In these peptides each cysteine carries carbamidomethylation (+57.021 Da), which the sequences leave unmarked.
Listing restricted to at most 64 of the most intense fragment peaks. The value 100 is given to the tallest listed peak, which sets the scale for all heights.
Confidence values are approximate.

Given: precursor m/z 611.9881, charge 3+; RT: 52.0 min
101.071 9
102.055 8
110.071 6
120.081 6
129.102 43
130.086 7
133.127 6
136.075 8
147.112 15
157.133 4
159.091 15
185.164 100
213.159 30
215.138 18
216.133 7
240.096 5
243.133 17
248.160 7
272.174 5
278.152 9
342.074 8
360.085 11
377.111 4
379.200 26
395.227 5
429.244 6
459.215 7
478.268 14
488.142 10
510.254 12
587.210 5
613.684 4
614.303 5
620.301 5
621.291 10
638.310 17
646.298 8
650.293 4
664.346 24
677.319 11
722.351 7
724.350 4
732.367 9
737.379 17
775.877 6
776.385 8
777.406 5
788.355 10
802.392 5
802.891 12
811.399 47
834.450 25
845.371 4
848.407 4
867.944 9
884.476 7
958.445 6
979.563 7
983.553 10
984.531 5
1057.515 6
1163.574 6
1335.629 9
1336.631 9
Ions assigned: 147.112 [y1], 278.152 [y2], 379.200 [y3], 478.268 [y4], 664.346 [y5], 834.450 [y7], 1163.574 [y11], 1335.629 [y13], 732.367 [y14 2+], 775.877 [y15 2+], 811.399 [y16 2+], 867.944 [y17 2+], 213.159 [b2], 1057.515 [b12], 129.102 [y1-H2O], 130.086 [y1-NH3], 802.392 [y16-H2O 2+], 802.891 [y16-NH3 2+], 185.164 [a2], 216.133 [internal-SK], 101.071 [Q immonium], 159.091 [W immonium], 776.385 [y15 2+ isotope], 1336.631 [y13 isotope]
Interpretation: VIASKGDSGGQGLWVTMK (0.99)
Mods: none | Chemical formula: C80H132N22O25S | Monoisotopic mass: 1832.9455 Da | Explained intensity: 59% | Bond coverage: 13 of 17 | Source protein: Dedicator of cytokinesis protein 2 (DOCK2, Q92608) | Position in protein: 367-384 | Taxon: Homo sapiens | Precursor neutral mass: 1832.942 Da

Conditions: Organism: Homo sapiens. The sample: extract: whole proteome; method: triplex SILAC (light/medium/heavy), basic reversed-phase fractionation, Q Exactive; silac mix: light lenalidomide 1 uM, medium lenalidomide 10 uM, heavy DMSO; fraction: 16. Protease for the digest: trypsin. The fragmentation method was HCD.